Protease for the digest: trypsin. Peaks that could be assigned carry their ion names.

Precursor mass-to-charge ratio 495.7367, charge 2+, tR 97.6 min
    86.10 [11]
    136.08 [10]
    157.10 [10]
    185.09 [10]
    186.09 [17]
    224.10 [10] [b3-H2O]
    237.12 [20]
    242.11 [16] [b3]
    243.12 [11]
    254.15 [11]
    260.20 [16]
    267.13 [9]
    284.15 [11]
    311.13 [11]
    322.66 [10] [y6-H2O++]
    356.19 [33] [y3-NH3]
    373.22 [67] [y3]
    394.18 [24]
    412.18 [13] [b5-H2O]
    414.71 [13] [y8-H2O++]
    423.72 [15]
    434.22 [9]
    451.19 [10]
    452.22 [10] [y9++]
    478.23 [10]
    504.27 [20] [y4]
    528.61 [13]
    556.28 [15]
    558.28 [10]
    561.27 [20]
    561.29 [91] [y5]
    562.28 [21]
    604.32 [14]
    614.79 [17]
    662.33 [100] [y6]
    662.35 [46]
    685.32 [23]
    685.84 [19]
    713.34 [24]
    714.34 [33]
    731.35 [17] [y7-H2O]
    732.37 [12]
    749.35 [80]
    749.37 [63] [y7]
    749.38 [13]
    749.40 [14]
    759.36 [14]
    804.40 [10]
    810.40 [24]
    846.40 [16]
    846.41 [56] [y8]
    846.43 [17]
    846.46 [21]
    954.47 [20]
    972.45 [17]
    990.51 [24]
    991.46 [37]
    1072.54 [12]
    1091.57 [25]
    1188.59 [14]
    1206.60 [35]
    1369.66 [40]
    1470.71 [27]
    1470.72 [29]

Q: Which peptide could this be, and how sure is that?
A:
* SGPSTGMPTR, 0.99

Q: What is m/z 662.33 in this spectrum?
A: The signal at m/z 662.33 is annotated y6: the last 6 residues (TGMPTR), charge 1+.

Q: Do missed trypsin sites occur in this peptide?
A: The peptide contains none.

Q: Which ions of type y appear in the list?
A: y3, y4, y5, y6, y7, y8 and y9.